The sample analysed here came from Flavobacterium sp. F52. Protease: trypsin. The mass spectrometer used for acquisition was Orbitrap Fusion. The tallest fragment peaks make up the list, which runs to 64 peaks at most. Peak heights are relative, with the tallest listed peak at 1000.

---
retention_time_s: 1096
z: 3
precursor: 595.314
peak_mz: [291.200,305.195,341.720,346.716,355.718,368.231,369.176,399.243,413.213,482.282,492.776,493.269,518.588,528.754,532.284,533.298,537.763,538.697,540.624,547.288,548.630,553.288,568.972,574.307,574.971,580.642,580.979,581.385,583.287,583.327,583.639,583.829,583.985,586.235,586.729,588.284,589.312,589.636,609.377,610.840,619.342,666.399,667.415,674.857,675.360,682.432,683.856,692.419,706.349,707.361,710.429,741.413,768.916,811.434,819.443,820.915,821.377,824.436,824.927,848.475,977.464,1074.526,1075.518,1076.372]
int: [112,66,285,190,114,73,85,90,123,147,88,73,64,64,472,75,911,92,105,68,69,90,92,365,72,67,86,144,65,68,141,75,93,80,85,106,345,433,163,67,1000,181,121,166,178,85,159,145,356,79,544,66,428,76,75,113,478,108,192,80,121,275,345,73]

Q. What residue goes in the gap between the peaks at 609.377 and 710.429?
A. For a gap of 101.052, the match is threonine (T), with residue mass 101.048.

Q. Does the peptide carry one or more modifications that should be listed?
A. No, there is none to report.

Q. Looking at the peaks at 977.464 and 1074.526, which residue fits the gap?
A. The match is proline (P): gap 97.062, residue mass 97.053.

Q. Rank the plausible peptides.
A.
  RKNPLTPGVDSSPYPR, probability 0.90

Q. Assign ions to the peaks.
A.
* 532.284 = y4
* 706.349 = y6
* 821.377 = y7
* 977.464 = y9
* 1074.526 = y10
* 537.763 = y10²⁺
* 588.284 = y11²⁺
* 399.243 = b3
* 609.377 = b5
* 305.195 = b5²⁺
* 710.429 = b6
* 355.718 = b6²⁺
* 482.282 = b9²⁺
* 583.327 = b11²⁺
* 675.360 = b13²⁺
* 528.754 = y10-H2O²⁺
* 692.419 = b6-H2O
* 346.716 = b6-H2O²⁺
* 574.307 = b11-H2O²⁺
* 581.385 = a5
* 682.432 = a6
* 589.312 = parent-H2O³⁺
* 589.636 = parent-NH3³⁺
* 369.176 = internal PGVD
* 583.829 = b11²⁺ isotope

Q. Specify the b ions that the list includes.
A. b3, b5, b6, b9, b11 and b13.

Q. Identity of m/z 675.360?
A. The peak at m/z 675.360 belongs to b13²⁺, i.e. the first 13 residues (RKNPLTPGVDSSP), charge 2+.

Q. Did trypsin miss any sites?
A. 2 (after R1 and K2).